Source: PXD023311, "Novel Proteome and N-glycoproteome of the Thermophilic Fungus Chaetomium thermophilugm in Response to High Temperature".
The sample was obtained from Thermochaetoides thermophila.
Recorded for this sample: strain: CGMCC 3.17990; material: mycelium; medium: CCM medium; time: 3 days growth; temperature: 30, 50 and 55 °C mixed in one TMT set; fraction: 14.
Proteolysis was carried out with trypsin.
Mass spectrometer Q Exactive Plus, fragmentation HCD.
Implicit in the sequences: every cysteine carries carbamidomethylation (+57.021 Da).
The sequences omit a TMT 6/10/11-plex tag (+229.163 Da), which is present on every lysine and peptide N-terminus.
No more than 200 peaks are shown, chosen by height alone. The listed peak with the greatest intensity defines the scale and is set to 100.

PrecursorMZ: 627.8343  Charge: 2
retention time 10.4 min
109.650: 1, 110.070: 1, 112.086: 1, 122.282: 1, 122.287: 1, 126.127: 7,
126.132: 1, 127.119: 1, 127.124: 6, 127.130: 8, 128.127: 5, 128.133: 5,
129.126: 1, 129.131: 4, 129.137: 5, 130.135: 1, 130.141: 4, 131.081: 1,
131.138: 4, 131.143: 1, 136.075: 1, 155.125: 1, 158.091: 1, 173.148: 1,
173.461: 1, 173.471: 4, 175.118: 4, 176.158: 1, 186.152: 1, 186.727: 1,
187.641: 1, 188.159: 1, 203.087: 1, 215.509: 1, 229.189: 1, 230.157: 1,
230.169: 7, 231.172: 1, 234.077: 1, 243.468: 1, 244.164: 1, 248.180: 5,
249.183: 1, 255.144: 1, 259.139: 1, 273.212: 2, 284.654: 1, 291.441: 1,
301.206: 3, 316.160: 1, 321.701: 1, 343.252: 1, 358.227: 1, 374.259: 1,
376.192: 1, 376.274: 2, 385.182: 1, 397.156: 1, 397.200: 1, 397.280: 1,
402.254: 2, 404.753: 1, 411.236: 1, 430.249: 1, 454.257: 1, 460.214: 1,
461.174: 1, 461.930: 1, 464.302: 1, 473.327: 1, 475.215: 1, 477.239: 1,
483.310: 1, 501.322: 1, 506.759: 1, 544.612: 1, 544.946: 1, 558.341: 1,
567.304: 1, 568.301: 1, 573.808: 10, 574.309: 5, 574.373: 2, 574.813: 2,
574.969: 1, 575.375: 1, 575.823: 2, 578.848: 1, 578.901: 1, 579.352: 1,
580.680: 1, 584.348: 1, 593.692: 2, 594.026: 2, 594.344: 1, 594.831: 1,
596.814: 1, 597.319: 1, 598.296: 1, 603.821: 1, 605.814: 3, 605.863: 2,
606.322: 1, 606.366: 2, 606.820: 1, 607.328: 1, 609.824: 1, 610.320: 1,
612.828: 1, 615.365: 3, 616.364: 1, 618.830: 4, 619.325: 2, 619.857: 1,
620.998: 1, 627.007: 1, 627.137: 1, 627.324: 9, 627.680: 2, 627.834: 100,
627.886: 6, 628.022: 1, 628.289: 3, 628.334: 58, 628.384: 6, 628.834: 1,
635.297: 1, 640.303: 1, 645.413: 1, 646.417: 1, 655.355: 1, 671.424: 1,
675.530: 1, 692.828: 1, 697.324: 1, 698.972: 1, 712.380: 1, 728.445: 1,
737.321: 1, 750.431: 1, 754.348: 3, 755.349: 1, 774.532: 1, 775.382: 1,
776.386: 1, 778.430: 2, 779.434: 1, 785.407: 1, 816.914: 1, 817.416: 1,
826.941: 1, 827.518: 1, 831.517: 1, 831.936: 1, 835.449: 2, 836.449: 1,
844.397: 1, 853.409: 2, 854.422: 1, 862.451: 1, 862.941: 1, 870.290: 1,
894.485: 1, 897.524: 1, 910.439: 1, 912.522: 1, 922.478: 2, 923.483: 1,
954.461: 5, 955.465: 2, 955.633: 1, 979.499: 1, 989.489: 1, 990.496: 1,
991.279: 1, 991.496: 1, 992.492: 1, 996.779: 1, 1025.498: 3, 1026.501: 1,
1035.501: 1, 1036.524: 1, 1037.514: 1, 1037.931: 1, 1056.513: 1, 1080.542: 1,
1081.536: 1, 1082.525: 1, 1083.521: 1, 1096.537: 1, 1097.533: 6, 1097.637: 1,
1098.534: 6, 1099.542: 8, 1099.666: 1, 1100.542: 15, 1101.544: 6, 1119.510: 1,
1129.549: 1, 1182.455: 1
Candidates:
- ATVGGYGSGTR	0.99
Modifications: only the fixed ones
Calculated mass: 1253.6567 Da
Error: -2.1 ppm
Matched intensity: 47%
Bond coverage: 10 of 10
Protein match: Impact N-terminal domain-containing protein (CTHT_0042830, G0SAM7)
Position in protein: 426-436
Species: Chaetomium thermophilum
Measured neutral mass: 1253.654 Da
Fragment ions: 627.834 p^2, 127.130 reporter, 230.169 cleaved tag, 126.127 reporter, 127.124 reporter, 129.137 reporter, 954.461 y10, 128.127 reporter, 128.133 reporter, 129.131 reporter, 618.830 p-18^2, 175.118 y1, 130.141 reporter, 131.138 reporter, 754.348 y8, 615.365 b5, 301.206 b1, 955.465 y10 isotope, 835.449 b7, 402.254 b2, 273.212 a1, 853.409 y9, 778.430 b6, 922.478 b8, 750.431 a6, 501.322 b3, 755.349 y8 isotope, 1080.542 b10, 316.160 y3-17, 136.075 imm. Y, 779.434 b6 isotope, 158.091 y1-17, 1081.536 b10 isotope, 894.485 a8, 558.341 b4, 473.327 a3, 979.499 b9, 836.449 b7 isotope, 923.483 b8 isotope, 697.324 y7, 112.086 imm. R-17, 737.321 y8-17, 231.172 cleaved tag isotope, 374.259 a2, 259.139 y2-17, 477.239 y5, 131.143 reporter, 483.310 b3-18, 616.364 b5 isotope, 640.303 y6, 460.214 y5-17, 130.135 reporter, 127.119 reporter, 129.126 reporter, 126.132 reporter